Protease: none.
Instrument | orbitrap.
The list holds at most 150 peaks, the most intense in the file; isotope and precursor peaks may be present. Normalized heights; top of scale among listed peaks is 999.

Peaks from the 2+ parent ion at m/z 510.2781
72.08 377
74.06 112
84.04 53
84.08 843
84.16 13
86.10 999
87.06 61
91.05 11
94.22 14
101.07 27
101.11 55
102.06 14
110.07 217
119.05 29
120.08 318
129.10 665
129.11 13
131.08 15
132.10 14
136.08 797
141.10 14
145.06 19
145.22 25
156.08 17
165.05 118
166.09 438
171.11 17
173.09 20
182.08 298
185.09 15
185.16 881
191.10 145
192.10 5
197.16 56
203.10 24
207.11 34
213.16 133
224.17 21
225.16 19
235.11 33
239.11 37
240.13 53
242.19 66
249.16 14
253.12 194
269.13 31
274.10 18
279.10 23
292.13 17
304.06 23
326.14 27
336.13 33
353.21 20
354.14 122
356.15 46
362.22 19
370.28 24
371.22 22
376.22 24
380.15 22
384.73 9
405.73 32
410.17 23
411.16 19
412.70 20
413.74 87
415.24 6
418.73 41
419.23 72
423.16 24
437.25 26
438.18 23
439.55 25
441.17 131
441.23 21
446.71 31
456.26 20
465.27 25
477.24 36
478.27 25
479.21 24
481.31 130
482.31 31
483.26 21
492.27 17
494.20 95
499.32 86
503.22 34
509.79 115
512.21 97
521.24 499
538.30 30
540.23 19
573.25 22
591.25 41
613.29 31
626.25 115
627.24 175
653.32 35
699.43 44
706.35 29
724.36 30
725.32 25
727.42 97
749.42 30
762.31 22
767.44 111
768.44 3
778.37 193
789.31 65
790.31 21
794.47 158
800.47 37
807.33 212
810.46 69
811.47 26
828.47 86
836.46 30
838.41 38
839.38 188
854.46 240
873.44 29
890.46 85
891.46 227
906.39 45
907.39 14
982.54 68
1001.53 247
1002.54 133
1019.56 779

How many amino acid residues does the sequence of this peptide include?
Residue count: 10.

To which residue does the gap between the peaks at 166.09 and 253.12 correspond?
The difference is 87.03, which corresponds to serine (S), residue mass 87.03.

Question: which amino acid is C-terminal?
F, that is, phenylalanine.

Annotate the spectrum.
y1 166.09 | y2 253.12 | y6 521.24 | y8 778.37 | y9 891.46 | b2 242.19 | b3 370.28 | b4 499.32 | b8 767.44 | b9 854.46 | y2-H2O 235.11 | y3-H2O 292.13 | y6-H2O 503.22 | y9-H2O 873.44 | b2-H2O 224.17 | b2-NH3 225.16 | b4-H2O 481.31 | b8-H2O 749.42 | b9-H2O 836.46 | b9-H2O 2+ 418.73 | b9-NH3 2+ 419.23 | a1 101.11 | prec 1019.56 | internal PGGG 269.13 | internal PGGGS 356.15 | immonium E-H2O 84.04 | immonium K-NH3 84.08 | immonium L/I 86.10 | immonium E 102.06 | immonium F 120.08 | b8 13C 768.44

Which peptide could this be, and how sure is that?
KLKEPGGGSF 99%

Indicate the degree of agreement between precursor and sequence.
The expected m/z is 510.2796, making the error -3.0 ppm.